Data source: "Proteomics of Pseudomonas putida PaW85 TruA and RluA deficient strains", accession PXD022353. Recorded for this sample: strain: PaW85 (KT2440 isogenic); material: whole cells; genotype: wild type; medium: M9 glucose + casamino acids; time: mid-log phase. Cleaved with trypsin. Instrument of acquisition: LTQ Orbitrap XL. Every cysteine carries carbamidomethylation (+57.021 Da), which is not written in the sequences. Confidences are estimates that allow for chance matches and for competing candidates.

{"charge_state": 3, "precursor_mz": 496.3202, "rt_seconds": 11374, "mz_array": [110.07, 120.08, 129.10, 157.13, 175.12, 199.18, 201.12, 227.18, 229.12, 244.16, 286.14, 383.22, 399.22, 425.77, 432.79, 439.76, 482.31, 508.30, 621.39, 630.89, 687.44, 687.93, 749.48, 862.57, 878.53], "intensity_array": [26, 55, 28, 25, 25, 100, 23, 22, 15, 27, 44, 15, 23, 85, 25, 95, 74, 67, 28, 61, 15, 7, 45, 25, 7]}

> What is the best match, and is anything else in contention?
LLGDILLKLPHVR (almost certain)

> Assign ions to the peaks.
110.07 = Imm-H, 175.12 = y1, 199.18 = a2, 201.12 = internal DI-CO, 227.18 = b2, 229.12 = internal DI, 286.14 = internal LGD, 399.22 = b4, 508.30 = y4, 621.39 = y5, 630.89 = y11 2+, 687.44 = y12 2+, 749.48 = y6, 862.57 = y7

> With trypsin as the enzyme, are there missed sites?
Count: 1. Location: after K8.

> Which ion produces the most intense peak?
For m/z 199.18, the assignment is a2: the first 2 residues (LL), charge 1+, minus CO.

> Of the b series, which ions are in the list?
b2 and b4.

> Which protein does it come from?
Leucine-responsive regulatory protein (lrp, Q88CB0), residues 129 to 141.